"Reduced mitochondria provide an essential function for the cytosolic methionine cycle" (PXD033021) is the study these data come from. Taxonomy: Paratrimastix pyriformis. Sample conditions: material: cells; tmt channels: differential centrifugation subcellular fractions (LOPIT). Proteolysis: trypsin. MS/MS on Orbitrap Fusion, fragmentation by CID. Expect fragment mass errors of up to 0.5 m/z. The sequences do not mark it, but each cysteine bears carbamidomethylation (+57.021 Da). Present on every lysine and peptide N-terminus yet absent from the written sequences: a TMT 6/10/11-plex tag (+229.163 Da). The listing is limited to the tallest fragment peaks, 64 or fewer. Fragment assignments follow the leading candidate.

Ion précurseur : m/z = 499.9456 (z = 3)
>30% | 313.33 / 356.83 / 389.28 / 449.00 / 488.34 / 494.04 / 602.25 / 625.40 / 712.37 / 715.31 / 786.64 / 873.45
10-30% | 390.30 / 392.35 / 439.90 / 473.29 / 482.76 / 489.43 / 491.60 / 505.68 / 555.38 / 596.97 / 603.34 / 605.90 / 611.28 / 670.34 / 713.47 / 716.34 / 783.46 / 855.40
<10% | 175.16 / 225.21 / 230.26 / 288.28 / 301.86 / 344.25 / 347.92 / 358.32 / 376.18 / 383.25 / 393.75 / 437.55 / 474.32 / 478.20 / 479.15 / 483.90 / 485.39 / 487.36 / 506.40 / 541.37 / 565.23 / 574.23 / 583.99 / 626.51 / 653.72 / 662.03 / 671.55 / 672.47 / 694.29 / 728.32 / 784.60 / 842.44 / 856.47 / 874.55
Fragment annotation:
ion	m/z
y(1) +R	175.16
y(2) +I	288.28
y(3) +T	389.28
y(4) +V	488.34
y(5) +H	625.40
y(5)^2	313.33
y(6) +S	712.37
y(6)^2	356.83
y(7) +A	783.46
y(7)^2	392.35
y(8)^2 +I	449.00
b(1) +N	344.25
b(2) +E	473.29
b(3) +E	602.25
b(4) +I	715.31
b(4)^2	358.32
b(5)^2 +A	393.75
b(6) +S	873.45
b(7)^2 +H	505.68
b(8)^2 +V	555.38
b(9)^2 +T	605.90
y(8)-18^2	439.90
b(9)-18^2	596.97
a(3)	574.23
prec-18^3	494.04
y(3) M+1	390.30
b(2) M+1	474.32
y(4) M+1	489.43
b(3) M+1	603.34
y(5) M+1	626.51
y(6) M+1	713.47
b(4) M+1	716.34
y(7) M+1	784.60
b(6) M+1	874.55
Putative IDs:
  NEEIASHVTIR (confidence 99%)
Elemental formula: C61[13C]4H109N18[15N]O21; Monoisotopic mass: 1496.8150 Da; Error: -0.0 ppm; Matched intensity: 79%; Bond coverage: 10 of 10; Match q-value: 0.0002; Species: Paratrimastix pyriformis; Observed mass: 1496.815 Da; Residues whose order the peaks leave open: none